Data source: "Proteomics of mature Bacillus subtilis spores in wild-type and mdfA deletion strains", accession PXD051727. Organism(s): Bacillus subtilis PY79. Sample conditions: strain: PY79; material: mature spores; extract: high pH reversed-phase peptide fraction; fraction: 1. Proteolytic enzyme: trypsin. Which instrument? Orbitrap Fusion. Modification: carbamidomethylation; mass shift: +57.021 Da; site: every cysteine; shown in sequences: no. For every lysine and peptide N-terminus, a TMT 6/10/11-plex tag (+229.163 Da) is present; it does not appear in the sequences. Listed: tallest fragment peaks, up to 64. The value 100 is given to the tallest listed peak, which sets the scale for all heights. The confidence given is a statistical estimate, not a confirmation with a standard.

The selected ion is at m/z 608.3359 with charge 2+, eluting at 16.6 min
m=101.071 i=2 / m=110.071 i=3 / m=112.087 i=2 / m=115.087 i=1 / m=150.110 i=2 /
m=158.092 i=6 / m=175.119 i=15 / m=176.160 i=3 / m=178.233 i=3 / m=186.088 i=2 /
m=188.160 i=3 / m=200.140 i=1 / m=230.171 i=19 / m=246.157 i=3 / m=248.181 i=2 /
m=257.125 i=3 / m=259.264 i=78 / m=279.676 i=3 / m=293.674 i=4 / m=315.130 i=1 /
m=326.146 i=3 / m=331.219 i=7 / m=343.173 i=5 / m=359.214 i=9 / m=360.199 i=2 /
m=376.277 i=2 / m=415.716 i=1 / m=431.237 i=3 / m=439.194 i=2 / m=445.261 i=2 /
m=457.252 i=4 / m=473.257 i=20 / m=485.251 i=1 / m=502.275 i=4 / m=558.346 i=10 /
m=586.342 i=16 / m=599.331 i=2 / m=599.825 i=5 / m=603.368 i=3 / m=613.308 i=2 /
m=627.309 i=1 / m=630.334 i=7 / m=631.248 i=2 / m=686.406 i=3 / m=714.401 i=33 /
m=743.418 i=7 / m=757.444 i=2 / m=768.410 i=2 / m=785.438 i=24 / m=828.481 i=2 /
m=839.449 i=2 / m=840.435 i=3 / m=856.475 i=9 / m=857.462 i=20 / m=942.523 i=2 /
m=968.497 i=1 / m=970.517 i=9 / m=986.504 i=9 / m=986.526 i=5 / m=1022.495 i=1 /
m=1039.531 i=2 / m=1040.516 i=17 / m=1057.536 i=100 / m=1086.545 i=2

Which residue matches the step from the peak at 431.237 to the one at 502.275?
A gap of 71.038 fits alanine (A), residue mass 71.037.

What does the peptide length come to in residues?
9 residues long.

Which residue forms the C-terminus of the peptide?
Arginine, written R.

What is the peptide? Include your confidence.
{"ENIQAANAR": "very high"}

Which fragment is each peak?
101.07 -> imm Q; 112.09 -> imm R-NH3; 158.09 -> y1-NH3; 175.12 -> y1; 186.09 -> int AN; 230.17 -> tag ion; 246.16 -> y2; 257.13 -> int AAN; 331.22 -> a1; 343.17 -> y3-NH3; 359.21 -> b1; 360.20 -> y3; 431.24 -> y4; 445.26 -> a2; 473.26 -> b2; 485.25 -> y5-NH3; 502.28 -> y5; 558.35 -> a3; 586.34 -> b3; 599.33 -> precursor-H2O²⁺; 599.83 -> precursor-NH3²⁺; 613.31 -> y6-NH3; 630.33 -> y6; 686.41 -> a4; 714.40 -> b4; 743.42 -> y7; 757.44 -> a5; 768.41 -> b5-NH3; 785.44 -> b5; 828.48 -> a6; 839.45 -> b6-NH3; 840.44 -> y8-NH3; 856.48 -> b6; 857.46 -> y8; 942.52 -> a7; 970.52 -> b7

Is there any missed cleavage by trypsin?
No site was missed.

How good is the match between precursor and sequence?
The expected m/z is 608.3358, making the error +0.2 ppm.

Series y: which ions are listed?
y1, y2, y3, y4, y5, y6, y7 and y8.